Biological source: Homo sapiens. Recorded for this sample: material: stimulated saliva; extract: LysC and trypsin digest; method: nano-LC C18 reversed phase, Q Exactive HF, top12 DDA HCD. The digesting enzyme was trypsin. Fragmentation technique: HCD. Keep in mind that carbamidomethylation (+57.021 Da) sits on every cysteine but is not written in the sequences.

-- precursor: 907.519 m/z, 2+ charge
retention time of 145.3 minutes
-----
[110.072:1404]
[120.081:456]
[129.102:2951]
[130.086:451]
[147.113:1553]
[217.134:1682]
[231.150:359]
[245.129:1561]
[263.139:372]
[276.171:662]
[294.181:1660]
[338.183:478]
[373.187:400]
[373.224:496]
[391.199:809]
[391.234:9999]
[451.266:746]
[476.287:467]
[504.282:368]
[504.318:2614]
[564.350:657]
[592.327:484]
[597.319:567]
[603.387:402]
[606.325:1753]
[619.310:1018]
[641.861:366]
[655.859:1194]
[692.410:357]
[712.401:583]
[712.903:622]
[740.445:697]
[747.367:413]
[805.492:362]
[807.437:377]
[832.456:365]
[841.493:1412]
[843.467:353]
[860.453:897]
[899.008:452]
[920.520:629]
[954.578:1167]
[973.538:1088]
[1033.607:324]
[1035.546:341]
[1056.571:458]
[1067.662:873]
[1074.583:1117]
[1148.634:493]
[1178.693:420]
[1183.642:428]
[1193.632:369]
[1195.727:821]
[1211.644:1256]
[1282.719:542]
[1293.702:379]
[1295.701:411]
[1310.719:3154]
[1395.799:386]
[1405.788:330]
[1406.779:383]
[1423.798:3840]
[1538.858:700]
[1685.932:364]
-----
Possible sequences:
- KFDLDQLITHVLPFK (near certain)
Formula: C87H136N20O22
Share of listed intensity explained: 91%
Bonds covered: 14 of 14
From protein: All-trans-retinol dehydrogenase [NAD(+)] ADH7 (ADH7, P40394)
Location: 351-365
Taxon: Homo sapiens
Peak assignments: imm. H (110.07), imm. F (120.08), y1-H2O (129.10), y1-NH3 (130.09), y1 (147.11), PF-CO internal (217.13), PF internal (245.13), b2 (276.17), y2 (294.18), THV internal (338.18), b3-H2O (373.19), y3-H2O (373.22), b3 (391.20), y3 (391.23), ITHV internal (451.27), a4 (476.29), b4 (504.28), y4 (504.32), b10-H2O²⁺ (597.32), y5 (603.39), b10²⁺ (606.33), b5 (619.31), b11²⁺ (655.86), b12²⁺ (712.40), b12²⁺ M+1 (712.90), y6 (740.45), b6 (747.37), a7 (832.46), y7 (841.49), y14²⁺ (843.47), b7 (860.45), prec-NH3²⁺ (899.01), y8 (954.58), b8 (973.54), b9-H2O (1056.57), y9 (1067.66), b9 (1074.58), y10-NH3 (1178.69), a10 (1183.64), b10-H2O (1193.63), y10 (1195.73), b10 (1211.64), a11 (1282.72), b11 (1310.72), a12 (1395.80), b12-H2O (1405.79), b12-NH3 (1406.78), b12 (1423.80), y13 (1538.86), y14 (1685.93)